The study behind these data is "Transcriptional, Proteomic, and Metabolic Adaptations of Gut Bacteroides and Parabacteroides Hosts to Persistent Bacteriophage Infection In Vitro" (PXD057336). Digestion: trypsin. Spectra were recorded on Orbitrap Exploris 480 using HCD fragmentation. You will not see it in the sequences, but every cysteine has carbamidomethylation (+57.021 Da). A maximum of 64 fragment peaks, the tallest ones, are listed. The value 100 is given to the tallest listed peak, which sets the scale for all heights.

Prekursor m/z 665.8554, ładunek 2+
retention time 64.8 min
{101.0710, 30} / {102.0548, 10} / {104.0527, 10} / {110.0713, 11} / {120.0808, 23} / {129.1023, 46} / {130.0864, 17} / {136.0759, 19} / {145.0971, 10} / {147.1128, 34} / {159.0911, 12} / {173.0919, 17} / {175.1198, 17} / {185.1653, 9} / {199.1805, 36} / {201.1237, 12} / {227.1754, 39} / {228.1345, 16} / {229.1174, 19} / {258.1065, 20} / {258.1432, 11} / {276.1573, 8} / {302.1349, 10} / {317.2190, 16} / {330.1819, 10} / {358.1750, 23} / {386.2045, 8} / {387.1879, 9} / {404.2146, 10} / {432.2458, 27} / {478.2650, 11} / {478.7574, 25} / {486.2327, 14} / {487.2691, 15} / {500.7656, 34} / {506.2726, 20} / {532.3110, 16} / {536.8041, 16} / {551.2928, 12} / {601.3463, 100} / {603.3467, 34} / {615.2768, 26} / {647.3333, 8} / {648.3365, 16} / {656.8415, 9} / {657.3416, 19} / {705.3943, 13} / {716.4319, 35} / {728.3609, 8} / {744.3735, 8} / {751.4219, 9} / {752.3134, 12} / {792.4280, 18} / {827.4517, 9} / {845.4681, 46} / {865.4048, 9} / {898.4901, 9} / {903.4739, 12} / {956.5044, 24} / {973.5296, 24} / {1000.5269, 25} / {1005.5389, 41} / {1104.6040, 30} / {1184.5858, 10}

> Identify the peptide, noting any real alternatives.
  [-17.0265]-QFVQELAKQEK (very strong)

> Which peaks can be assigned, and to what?
immonium Q at 101.0710, immonium E at 102.0548, immonium F at 120.0808, y1-H2O at 129.1023, y1-NH3 at 130.0864, y1 at 147.1128, y2-H2O at 258.1432, y2 at 276.1573, a3 at 330.1819, b3 at 358.1750, y3-H2O at 386.2045, y3-NH3 at 387.1879, y3 at 404.2146, y8-H2O++ at 478.2650, y8-NH3++ at 478.7574, b4 at 486.2327, y8++ at 487.2691, y4 at 532.3110, y9++ at 536.8041, y5 at 603.3467, b5 at 615.2768, p-H2O++ at 656.8415, p-NH3++ at 657.3416, y6 at 716.4319, b6 at 728.3609, y7-H2O at 827.4517, y7 at 845.4681, y8-NH3 at 956.5044, y8 at 973.5296, b10 at 1184.5858

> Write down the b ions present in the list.
b3, b4, b5, b6 and b10.

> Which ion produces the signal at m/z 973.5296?
That peak, m/z 973.5296, is y8: the last 8 residues (QELAKQEK), charge 1+.

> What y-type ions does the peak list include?
y1, y2, y3, y4, y5, y6, y7, y8 and y9.